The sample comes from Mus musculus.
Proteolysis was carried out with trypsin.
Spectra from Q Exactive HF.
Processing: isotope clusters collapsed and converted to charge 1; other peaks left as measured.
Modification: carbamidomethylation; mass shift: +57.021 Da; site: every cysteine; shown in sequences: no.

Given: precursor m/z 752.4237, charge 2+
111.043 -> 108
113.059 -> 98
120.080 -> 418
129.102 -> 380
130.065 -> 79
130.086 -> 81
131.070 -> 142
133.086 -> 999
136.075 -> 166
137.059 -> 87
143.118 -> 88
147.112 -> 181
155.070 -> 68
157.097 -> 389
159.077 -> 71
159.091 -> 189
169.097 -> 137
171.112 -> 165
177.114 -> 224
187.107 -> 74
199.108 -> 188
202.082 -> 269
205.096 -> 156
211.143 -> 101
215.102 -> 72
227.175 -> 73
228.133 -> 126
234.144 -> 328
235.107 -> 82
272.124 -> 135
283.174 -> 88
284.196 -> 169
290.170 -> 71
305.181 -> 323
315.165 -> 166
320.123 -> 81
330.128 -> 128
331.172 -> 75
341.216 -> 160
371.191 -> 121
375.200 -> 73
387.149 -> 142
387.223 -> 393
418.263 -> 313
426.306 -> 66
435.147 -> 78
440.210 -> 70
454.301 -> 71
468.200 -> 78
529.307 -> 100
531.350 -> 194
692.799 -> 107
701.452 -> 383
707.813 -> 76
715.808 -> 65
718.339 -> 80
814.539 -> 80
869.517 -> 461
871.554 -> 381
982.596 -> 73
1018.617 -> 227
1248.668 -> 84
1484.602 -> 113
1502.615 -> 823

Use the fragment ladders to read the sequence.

Given a precursor m/z of 752.4237 and a charge of 2+, the neutral mass equals 1502.833 Da.

y series, read from the C-terminus, starting from water plus a proton (19.018):
y1 147.112: +128.094 = K
y2 234.144: +87.032 = S
y3 305.181: +71.037 = A
y4 418.263: +113.082 = L/I
y5 531.350: +113.087 = L/I
y7 701.452: +170.102 = perhaps A + V, or G + L/I (order unknown)
y8 814.539: +113.087 = L/I
y9 871.554: +57.015 = G
y10 1018.617: +147.063 = F
y12 1248.668: +230.051 = perhaps D + D
Final y -> MH+: 255.17 = perhaps R + V (order unknown)

Beginning at a proton (1.007), read the b ions from the N-terminus:
b ion 157.097: +156.090 = perhaps R, or G + V (order unknown)
b ion 371.191: +214.094 = perhaps D + V (order unknown)

Joining the ladders at b 157.097 and y 1248.668: 99.08 = V
Joining the ladders at b 371.191 and y 1248.668: 115.01 = D
Joining the ladders at b 371.191 and y 1018.617: 115.04 = D

Combined: (156.090 Da)VDDFGL(170.102 Da)LLASK. These steps give only the mass of each gap. L is written for L/I.

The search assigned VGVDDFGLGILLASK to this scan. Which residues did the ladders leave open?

VG accounts for the 156.090 gap (calc. 156.090).
GI accounts for the 170.102 gap (calc. 170.106).
Its calculated mass is 1502.834 Da, and the precursor gives 1502.833.

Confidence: near certain
Peaks accounted for:
147.112,y1
234.144,y2
305.181,y3
418.263,y4
531.350,y5
701.452,y7
814.539,y8
871.554,y9
1018.617,y10
1248.668,y12
157.097,b2
371.191,b4
130.086,y1-NH3
468.200,b5-H2O
129.102,a2
228.133,int GLG
272.124,int GVD
284.196,int LGI
320.123,int DFG
330.128,int VDD
341.216,int GLGI
375.200,int FGLG
387.149,int GVDD
435.147,int DDFG
120.080,immonium F